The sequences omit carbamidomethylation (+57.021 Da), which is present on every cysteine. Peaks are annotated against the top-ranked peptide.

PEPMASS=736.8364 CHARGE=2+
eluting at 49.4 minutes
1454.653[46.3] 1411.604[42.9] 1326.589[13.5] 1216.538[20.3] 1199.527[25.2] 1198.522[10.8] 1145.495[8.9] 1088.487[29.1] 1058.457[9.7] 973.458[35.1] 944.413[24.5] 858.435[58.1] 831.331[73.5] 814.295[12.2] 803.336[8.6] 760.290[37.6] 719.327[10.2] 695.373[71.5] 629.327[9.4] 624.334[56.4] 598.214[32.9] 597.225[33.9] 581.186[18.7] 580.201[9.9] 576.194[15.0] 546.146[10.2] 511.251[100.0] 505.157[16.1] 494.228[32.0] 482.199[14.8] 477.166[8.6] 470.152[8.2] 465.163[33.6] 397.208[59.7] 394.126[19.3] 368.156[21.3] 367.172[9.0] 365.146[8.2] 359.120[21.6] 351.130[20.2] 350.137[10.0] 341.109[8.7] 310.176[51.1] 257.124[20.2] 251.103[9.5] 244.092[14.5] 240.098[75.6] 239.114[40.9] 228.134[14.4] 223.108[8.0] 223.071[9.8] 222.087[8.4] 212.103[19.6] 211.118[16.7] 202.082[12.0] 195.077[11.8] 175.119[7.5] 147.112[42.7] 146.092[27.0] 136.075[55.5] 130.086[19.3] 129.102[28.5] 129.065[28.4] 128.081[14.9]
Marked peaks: 129.102 = y1-H2O, 130.086 = y1-NH3, 136.075 = imm Y, 147.112 = y1, 202.082 = internal NS, 223.108 = internal SY-CO, 228.134 = internal IN, 239.114 = b2-H2O, 240.098 = b2-NH3, 244.092 = internal QD, 251.103 = internal SY, 257.124 = b2, 310.176 = y2, 350.137 = internal DYA, 359.120 = internal QDD, 365.146 = internal NSY, 367.172 = b3-H2O, 368.156 = b3-NH3, 394.126 = internal DDY, 397.208 = y3, 465.163 = internal DDYA, 482.199 = b4-H2O, 494.228 = y4-NH3, 511.251 = y4, 597.225 = b5-H2O, 598.214 = b5-NH3, 624.334 = y5, 695.373 = y6, 760.290 = b6-H2O, 831.331 = b7-H2O, 858.435 = y7, 944.413 = b8-H2O, 973.458 = y8, 1058.457 = b9-H2O, 1088.487 = y9, 1145.495 = b10-H2O, 1199.527 = y10-NH3, 1216.538 = y10, 1326.589 = y11-H2O
Best hit: QQQDDYAINSYK
Estimated probability: 0.99
Precursor error: +0.2 ppm | Intensity explained: 76% | Cleavages seen: 10 of 11 | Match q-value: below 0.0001 | Order taken from the database: none

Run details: The sample: organism: Cuerna striata; material: spermatostyles (pooled from several males); extract: SDS-PAGE gel slice, in-gel tryptic digest; fraction: gel slice 4. Digestion protease: trypsin. Tandem mass spectra were obtained on Orbitrap Fusion Lumos.